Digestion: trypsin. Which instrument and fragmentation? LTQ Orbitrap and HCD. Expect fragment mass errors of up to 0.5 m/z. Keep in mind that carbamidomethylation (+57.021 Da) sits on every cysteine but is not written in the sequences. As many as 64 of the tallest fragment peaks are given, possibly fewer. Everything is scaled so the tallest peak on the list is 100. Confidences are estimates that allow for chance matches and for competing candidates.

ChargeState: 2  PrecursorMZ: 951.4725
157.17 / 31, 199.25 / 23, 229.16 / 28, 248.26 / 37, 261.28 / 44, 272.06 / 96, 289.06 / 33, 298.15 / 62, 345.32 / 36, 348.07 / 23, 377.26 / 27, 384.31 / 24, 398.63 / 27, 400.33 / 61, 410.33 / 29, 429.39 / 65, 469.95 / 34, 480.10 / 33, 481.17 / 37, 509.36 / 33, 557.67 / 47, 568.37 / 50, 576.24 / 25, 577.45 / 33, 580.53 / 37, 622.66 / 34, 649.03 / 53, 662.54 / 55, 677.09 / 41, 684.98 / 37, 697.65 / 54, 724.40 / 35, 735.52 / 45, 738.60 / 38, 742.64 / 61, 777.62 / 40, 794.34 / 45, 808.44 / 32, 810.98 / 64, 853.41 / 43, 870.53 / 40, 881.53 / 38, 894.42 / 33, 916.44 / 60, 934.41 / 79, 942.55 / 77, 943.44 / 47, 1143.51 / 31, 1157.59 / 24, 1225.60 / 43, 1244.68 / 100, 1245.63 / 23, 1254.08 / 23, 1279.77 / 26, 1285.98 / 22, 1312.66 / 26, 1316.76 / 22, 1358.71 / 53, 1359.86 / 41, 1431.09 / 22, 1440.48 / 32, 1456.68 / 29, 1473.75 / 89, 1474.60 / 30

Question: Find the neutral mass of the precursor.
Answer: Mass (neutral) 1900.930 Da, computed as (m/z − 1.00728) × 2.

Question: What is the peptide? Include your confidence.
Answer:
- SPMIDNPNYQGVWKPR, 99%

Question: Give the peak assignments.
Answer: 272.06: y2 | 400.33: y3 | 870.53: y7 | 1244.68: y10 | 1358.71: y11 | 1473.75: y12 | 429.39: b4 | 1316.76: b12 | 568.37: y4-18 | 724.40: y6-18 | 1456.68: y12-17 | 298.15: b3-18 | 157.17: a2 | 942.55: prec-18^2 | 1245.63: y10 iso1 | 1359.86: y11 iso1 | 1474.60: y12 iso1

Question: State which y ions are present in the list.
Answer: y2, y3, y7, y10, y11 and y12.

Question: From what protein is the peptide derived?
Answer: Calnexin (canx, F1QKS4), residues 393 to 408.